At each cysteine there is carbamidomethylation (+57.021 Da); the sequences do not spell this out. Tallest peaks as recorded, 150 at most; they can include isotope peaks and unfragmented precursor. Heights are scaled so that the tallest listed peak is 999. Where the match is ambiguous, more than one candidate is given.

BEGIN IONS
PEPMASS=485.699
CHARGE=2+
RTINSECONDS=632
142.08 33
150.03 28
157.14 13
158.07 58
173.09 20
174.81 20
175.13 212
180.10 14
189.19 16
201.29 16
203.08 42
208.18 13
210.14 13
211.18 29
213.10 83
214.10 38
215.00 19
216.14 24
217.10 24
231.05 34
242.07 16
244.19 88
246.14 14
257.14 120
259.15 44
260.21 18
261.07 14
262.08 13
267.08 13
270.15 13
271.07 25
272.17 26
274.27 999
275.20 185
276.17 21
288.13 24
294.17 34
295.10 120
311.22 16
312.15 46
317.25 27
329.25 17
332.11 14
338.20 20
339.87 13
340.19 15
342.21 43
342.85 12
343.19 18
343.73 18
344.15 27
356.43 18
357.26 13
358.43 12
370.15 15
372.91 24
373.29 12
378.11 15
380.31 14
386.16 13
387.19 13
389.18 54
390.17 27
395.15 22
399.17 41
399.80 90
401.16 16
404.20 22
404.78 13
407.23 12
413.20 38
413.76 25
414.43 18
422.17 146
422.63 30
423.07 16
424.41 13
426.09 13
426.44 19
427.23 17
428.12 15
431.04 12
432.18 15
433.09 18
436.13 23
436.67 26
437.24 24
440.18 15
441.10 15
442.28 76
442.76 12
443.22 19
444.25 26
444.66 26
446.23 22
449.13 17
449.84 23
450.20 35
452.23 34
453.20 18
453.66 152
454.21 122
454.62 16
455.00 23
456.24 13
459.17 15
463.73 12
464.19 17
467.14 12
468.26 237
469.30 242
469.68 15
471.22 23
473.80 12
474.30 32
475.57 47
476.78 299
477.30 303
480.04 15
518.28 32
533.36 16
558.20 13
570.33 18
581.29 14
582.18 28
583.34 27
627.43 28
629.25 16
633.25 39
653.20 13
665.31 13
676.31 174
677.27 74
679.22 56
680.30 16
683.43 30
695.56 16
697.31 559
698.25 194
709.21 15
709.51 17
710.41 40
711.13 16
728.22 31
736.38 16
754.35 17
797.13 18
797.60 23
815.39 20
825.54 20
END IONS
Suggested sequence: M[+15.9949]M[+15.9949]GTEDVR
Posterior probability: 95%
Calculated mass: 969.3896 Da | Explained intensity: 41% | Bond coverage: 5 of 7 | Neutral mass: 969.383 Da
Fragment assignments: y1-NH3 at 158.07; y1 at 175.13; y2-NH3 at 257.14; y2 at 274.27; b2 at 295.10; y3 at 389.18; parent-H2O++ at 476.78; y4 at 518.28; b5 at 582.18; y6 at 676.31; y6 isotope at 677.27; b6-H2O at 679.22; b6-H2O isotope at 680.30; b6 at 697.31; b6 isotope at 698.25

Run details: The sample comes from Prymnesium parvum. Recorded for this sample: strain: 12B1; material: lyophilized cell pellet; extract: tryptic peptides (urea/SDS lysate). Protein cleavage by trypsin. Run on Orbitrap Fusion, fragmented with CID. Fragment m/z values are accurate only to about 0.5.